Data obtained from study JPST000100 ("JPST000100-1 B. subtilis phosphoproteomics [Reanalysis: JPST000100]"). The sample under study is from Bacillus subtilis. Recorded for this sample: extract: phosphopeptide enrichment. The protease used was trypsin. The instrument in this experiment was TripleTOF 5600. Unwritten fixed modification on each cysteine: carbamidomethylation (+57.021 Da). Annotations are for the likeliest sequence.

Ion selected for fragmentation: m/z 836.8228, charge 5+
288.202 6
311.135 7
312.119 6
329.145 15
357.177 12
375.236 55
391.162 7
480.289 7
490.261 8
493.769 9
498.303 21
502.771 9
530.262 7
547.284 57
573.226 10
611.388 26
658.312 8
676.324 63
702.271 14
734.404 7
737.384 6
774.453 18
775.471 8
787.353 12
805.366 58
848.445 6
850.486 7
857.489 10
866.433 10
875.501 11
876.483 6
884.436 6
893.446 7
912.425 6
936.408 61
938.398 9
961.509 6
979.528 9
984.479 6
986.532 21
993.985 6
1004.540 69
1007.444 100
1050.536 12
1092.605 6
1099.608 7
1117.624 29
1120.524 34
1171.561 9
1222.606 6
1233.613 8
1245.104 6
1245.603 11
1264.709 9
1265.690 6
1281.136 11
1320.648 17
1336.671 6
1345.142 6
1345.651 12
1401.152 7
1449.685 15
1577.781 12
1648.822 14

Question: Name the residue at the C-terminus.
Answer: That is arginine (R).

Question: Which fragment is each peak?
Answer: y2 +LR = 288.202 | y3 +S = 375.236 | y4 +D = 490.261 | y5 +G = 547.284 | y6 +E = 676.324 | y7 +E = 805.366 | y8 +M = 936.408 | y9 +A = 1007.444 | y10 +I = 1120.524 | y11 +L = 1233.613 | y12 +S = 1320.648 | y13 +E = 1449.685 | y14 +K = 1577.781 | y15 +A = 1648.822 | y16 2+ +H = 893.446 | y21 2+ = 1171.561 | y22 2+ +F = 1245.104 | y24 2+ +EA = 1345.142 | b5 = 498.303 | b6 +L = 611.388 | b7 +Y = 774.453 | b8 +T = 875.501 | b9 +E = 1004.540 | b9 2+ = 502.771 | b10 +I = 1117.624 | y5-NH3 = 530.262 | y6-H2O = 658.312 | y7-H2O = 787.353 | y16-H2O 2+ = 884.436 | y18-H2O 2+ = 984.479 | b5-H2O = 480.289 | b8-H2O = 857.489 | b9-H2O = 986.532 | b9-H2O 2+ = 493.769 | b10-H2O = 1099.608 | internal-QEA-H2O = 311.135 | internal-QEA = 329.145 | internal-VQE = 357.177 | internal-FNE = 391.162 | y22 2+ 13C = 1245.603 | y24 2+ 13C = 1345.651

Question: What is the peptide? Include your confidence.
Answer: AAQKVLYTEIFVQEAFNEIEAHAKESLIAMEEGDSLR 0.99

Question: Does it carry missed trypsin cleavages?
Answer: 2, after K4 and K24.

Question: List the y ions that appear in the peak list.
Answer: y2, y3, y4, y5, y6, y7, y8, y9, y10, y11, y12, y13, y14, y15, y16, y21, y22 and y24.